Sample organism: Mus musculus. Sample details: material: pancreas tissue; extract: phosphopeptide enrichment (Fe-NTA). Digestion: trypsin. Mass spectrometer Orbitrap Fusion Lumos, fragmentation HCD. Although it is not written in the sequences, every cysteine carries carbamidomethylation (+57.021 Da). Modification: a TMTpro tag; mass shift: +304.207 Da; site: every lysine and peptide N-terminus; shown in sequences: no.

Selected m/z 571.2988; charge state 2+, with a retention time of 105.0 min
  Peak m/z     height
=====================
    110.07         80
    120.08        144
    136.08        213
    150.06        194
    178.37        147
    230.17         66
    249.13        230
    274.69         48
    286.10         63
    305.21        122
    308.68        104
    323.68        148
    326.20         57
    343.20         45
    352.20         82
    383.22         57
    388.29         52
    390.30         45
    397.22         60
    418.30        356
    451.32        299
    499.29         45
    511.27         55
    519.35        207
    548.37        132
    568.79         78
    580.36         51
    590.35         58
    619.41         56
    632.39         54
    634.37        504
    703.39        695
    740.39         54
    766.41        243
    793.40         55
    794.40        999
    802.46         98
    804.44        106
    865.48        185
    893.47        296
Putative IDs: {"LTDCVVM": "high, 99%"}
PTMs: only the fixed ones | Calculated mass: 1140.5844 Da | Precursor mass error: -1.1 ppm | Explained intensity: 51% | Cleavages seen: 6 of 6 | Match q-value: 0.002 | Peptide ends: one end was not made by the enzyme | Order not fixed by the main ion series: none
Fragment annotation: 150.06 y1; 249.13 y2; 418.30 b1; 519.35 b2; 634.37 b3; 794.40 b4; 893.47 b5; 390.30 a1; 766.41 a4; 865.48 a5; 305.21 cleaved tag